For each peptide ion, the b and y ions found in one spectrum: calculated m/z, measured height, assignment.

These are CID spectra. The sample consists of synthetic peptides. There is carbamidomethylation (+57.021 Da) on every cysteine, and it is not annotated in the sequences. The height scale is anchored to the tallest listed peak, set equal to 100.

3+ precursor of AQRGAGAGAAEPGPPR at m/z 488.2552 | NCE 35
[175.119, 1] = y1
[185.116, 1] = y3++
[200.103, 1] = b2
[213.627, 1] = y4++
[262.153, 44] = y5++
[271.146, 1] = b6++
[272.172, 1] = y2
[306.664, 1] = b7++
[326.674, 2] = y6++
[335.175, 1] = b8++
[356.204, 1] = b3
[362.193, 6] = y7++
[369.224, 5] = y3
[370.694, 12] = b9++
[397.711, 4] = y8++
[406.212, 20] = b10++
[413.226, 1] = b4
[426.222, 9] = y9++
[426.246, 9] = y4
[461.741, 15] = y10++
[470.733, 100] = b11++
[484.263, 1] = b5
[519.260, 4] = b12++
[523.299, 79] = y5
[541.284, 1] = b6
[547.771, 6] = b13++
[554.281, 1] = y13++
[596.297, 1] = b14++
[612.321, 3] = b7
[632.331, 2] = y14++
[644.823, 1] = b15++
[652.341, 12] = y6
[669.343, 1] = b8
[723.378, 7] = y7
[740.380, 4] = b9
[794.416, 1] = y8
[811.417, 3] = b10
[851.437, 1] = y9
[922.474, 1] = y10
[940.460, 16] = b11
[1094.534, 1] = b13

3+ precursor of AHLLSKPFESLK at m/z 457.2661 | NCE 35
[130.602, 1] = y2++
[147.113, 4] = y1
[174.118, 1] = y3++
[209.103, 67] = b2
[218.139, 1] = b4++
[238.639, 1] = y4++
[260.197, 1] = y2
[261.655, 1] = b5++
[312.174, 1] = y5++
[322.187, 42] = b3
[325.703, 2] = b6++
[347.229, 7] = y3
[360.700, 100] = y6++
[374.229, 7] = b7++
[424.747, 7] = y7++
[435.271, 15] = b4
[447.763, 7] = b8++
[468.263, 10] = y8++
[476.271, 6] = y4
[512.285, 3] = b9++
[522.303, 16] = b5
[524.805, 52] = y9++
[555.801, 3] = b10++
[612.343, 10] = b11++
[623.340, 12] = y5
[649.877, 3] = y11++
[650.398, 15] = b6
[720.393, 57] = y6
[747.451, 1] = b7
[848.488, 3] = y7
[894.520, 1] = b8
[935.520, 8] = y8
[1023.562, 1] = b9
[1048.604, 1] = y9
[1110.594, 1] = b10
[1161.688, 1] = y10

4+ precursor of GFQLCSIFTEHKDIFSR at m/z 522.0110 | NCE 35
[175.119, 1] = y1
[205.097, 7] = b2
[205.113, 7] = y3++
[262.151, 1] = y2
[301.500, 1] = y7+++
[333.156, 4] = b3
[378.196, 1] = y9+++
[383.216, 1] = y6++
[409.219, 2] = y3
[427.219, 4] = y10+++
[446.240, 2] = b4
[451.746, 1] = y7++
[464.914, 1] = y11+++
[493.925, 6] = y12+++
[547.268, 17] = y13+++
[559.608, 1] = b14+++
[566.791, 3] = y9++
[584.963, 61] = y14+++
[606.270, 1] = b5
[608.631, 1] = b15+++
[627.649, 100] = y15+++
[637.330, 1] = y5
[637.642, 1] = b16+++
[640.325, 15] = y10++
[676.672, 1] = y16+++
[693.302, 1] = b6
[696.867, 1] = y11++
[724.853, 1] = b12++
[740.383, 3] = y12++
[765.425, 1] = y6
[782.367, 1] = b13++
[806.387, 1] = b7
[820.398, 2] = y13++
[838.909, 1] = b14++
[876.941, 1] = y14++
[912.443, 1] = b15++
[953.455, 1] = b8
[1183.545, 1] = b10

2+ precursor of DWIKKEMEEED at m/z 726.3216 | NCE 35
[263.087, 3] = y2
[302.114, 49] = b2
[336.197, 1] = b5++
[392.130, 4] = y3
[400.719, 1] = b6++
[415.198, 13] = b3
[455.179, 1] = y7++
[466.239, 1] = b7++
[519.226, 8] = y8++
[521.173, 5] = y4
[530.760, 3] = b8++
[543.293, 2] = b4
[575.768, 29] = y9++
[595.282, 14] = b9++
[652.213, 14] = y5
[659.803, 37] = b10++
[668.808, 100] = y10++
[671.388, 9] = b5
[781.256, 4] = y6
[800.430, 13] = b6
[909.351, 45] = y7
[931.471, 19] = b7
[1037.446, 56] = y8
[1060.513, 25] = b8
[1150.530, 25] = y9
[1189.556, 16] = b9
[1318.598, 1] = b10
[1336.609, 1] = y10

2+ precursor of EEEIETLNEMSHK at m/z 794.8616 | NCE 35
[259.092, 2] = b2
[284.172, 3] = y2
[371.204, 13] = y3
[373.169, 1] = y6++
[388.135, 17] = b3
[429.711, 1] = y7++
[480.234, 1] = y8++
[501.219, 3] = b4
[502.244, 12] = y4
[544.756, 4] = y9++
[601.298, 14] = y10++
[630.262, 10] = b5
[631.287, 16] = y5
[665.819, 27] = y11++
[721.809, 4] = b12++
[730.340, 30] = y12++
[731.309, 7] = b6
[745.330, 67] = y6
[844.393, 7] = b7
[858.414, 36] = y7
[958.436, 3] = b8
[959.461, 80] = y8
[1087.479, 5] = b9
[1088.504, 100] = y9
[1201.588, 24] = y10
[1218.519, 4] = b10
[1330.631, 8] = y11
[1442.610, 7] = b12

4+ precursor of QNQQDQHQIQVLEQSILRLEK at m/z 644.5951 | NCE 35
[220.146, 2] = y5+++
[243.109, 7] = b2
[257.841, 1] = y6+++
[273.174, 1] = y4++
[276.155, 2] = y2
[329.538, 1] = y8+++
[329.716, 1] = y5++
[371.167, 7] = b3
[386.258, 4] = y6++
[389.239, 2] = y3
[410.247, 2] = y10+++
[429.774, 6] = y7++
[440.189, 6] = b7++
[443.270, 2] = y11+++
[485.956, 10] = y12+++
[493.803, 18] = y8++
[499.226, 5] = b4
[504.218, 3] = b8++
[523.651, 3] = y13+++
[545.341, 8] = y4
[558.325, 22] = y9++
[560.760, 17] = b9++
[566.337, 6] = y14+++
[612.023, 41] = y15+++
[614.253, 18] = b5
[614.867, 52] = y10++
[624.789, 9] = b10++
[654.709, 40] = y16+++
[658.425, 20] = y5
[664.401, 42] = y11++
[674.324, 9] = b11++
[728.430, 100] = y12++
[729.714, 69] = b18+++
[730.866, 54] = b12++
[767.408, 21] = b19+++
[771.509, 8] = y6
[778.424, 39] = y19+++
[784.972, 65] = y13++
[816.438, 19] = y20+++
[849.001, 53] = y14++
[858.541, 17] = y7
[859.416, 10] = b14++
[879.370, 4] = b7
[902.932, 4] = b15++
[917.531, 26] = y15++
[959.474, 2] = b16++
[981.560, 1] = y16++
[986.599, 7] = y8
[1007.429, 1] = b8
[1016.016, 1] = b17++
[1039.074, 2] = y17++
[1094.067, 1] = b18++
[1103.103, 2] = y18++
[1115.642, 3] = y9
[1150.609, 1] = b19++
[1248.572, 1] = b10
[1327.794, 1] = y11

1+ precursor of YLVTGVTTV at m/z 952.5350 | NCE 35
[277.155, 2] = b2
[320.182, 4] = y3
[376.223, 4] = b3
[419.250, 2] = y4
[476.271, 5] = y5
[477.271, 7] = b4
[534.292, 29] = b5
[577.319, 40] = y6
[633.361, 100] = b6
[676.388, 15] = y7
[734.408, 46] = b7
[789.472, 5] = y8
[835.456, 56] = b8